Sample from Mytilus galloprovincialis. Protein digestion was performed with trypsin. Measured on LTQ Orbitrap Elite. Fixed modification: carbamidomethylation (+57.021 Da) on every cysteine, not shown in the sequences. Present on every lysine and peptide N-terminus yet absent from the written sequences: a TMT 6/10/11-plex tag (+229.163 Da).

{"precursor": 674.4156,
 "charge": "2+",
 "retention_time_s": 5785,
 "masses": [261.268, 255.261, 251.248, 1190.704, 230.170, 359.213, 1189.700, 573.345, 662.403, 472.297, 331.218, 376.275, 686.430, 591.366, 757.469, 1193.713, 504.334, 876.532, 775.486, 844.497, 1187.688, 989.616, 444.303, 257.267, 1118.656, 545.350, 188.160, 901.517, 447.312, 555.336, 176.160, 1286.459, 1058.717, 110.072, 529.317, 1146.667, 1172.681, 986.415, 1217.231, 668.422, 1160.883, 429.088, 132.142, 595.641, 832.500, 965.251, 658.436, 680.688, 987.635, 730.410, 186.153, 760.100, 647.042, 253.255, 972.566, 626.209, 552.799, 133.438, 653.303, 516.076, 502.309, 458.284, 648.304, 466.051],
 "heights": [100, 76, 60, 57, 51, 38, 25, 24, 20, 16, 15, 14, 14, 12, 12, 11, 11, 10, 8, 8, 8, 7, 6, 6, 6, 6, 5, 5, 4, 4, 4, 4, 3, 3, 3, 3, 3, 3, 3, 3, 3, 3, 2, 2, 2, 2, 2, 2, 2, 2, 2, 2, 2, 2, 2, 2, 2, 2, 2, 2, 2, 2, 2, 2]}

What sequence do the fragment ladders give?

At charge 2+, a precursor m/z of 674.4156 gives a neutral mass of 1346.817 Da.

Reading the y ions from the C-terminus, with water plus a proton (19.018) as the start:
y1 376.275: +357.257 = K(+229.16)
y2 447.312: +71.037 = A
y3 504.334: +57.022 = G
y4 591.366: +87.032 = S
y5 662.403: +71.037 = A
y6 775.486: +113.083 = L/I
y7 876.532: +101.046 = T
y8 989.616: +113.084 = L/I
From: last y ion; to: whole peptide (MH+); difference: 358.21 = E with the terminal +229.16

b ions read from the N-terminal end; the starting point is a proton (1.007):
b1 359.213: +358.206 = E with the terminal +229.16
b2 472.297: +113.084 = L/I
b3 573.345: +101.048 = T
b4 686.430: +113.085 = L/I
b5 757.469: +71.039 = A
b6 844.497: +87.028 = S
b7 901.517: +57.020 = G
Difference between MH+ less water and the last b ion: 428.30 = a gap that fits A + K(+229.16) (order open)

We match the spectrum to ELTIASGAK, calculated mass 1346.818 Da. The masses do not tell L from I, so that choice is not read from the ladders.

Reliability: near certain, 99%
Fragment annotation:
m/z 376.275: y1
m/z 447.312: y2
m/z 504.334: y3
m/z 591.366: y4
m/z 662.403: y5
m/z 775.486: y6
m/z 876.532: y7
m/z 989.616: y8
m/z 359.213: b1
m/z 472.297: b2
m/z 573.345: b3
m/z 686.430: b4
m/z 757.469: b5
m/z 844.497: b6
m/z 901.517: b7
m/z 555.336: b3-H2O
m/z 668.422: b4-H2O
m/z 331.218: a1
m/z 444.303: a2
m/z 545.350: a3
m/z 658.436: a4
m/z 230.170: tag ion